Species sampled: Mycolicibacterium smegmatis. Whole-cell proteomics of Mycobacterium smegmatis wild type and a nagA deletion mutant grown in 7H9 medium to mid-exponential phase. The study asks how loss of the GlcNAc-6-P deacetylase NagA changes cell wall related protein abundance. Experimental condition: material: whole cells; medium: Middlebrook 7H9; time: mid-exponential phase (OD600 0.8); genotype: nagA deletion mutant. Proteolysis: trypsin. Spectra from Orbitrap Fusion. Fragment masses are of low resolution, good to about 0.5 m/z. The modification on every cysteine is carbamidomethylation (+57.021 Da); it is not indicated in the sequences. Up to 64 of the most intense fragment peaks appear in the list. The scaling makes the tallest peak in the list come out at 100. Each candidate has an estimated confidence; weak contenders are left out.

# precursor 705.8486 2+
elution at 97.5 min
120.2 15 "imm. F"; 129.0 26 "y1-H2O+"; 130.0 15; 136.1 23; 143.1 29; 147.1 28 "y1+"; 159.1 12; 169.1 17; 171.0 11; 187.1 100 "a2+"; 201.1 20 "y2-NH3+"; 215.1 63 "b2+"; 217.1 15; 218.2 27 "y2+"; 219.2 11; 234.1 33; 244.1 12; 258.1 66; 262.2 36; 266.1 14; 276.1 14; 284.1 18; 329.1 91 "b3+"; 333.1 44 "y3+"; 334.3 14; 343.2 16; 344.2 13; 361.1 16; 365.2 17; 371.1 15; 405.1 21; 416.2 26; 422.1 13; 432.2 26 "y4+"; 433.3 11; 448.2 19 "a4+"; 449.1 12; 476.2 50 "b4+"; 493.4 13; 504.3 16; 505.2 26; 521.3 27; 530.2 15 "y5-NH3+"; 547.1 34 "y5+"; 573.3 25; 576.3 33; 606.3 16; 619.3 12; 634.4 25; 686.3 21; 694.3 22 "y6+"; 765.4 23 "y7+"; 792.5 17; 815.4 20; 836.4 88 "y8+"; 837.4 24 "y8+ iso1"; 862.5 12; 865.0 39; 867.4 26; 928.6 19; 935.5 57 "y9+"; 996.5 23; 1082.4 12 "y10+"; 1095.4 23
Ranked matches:
* DVNFVAAFDVDAK: 99%
Modifications: none | Formula: C64H95N15O21 | Explained intensity: 47% | Protein: Inositol-3-phosphate synthase (ino1, A0R7G6)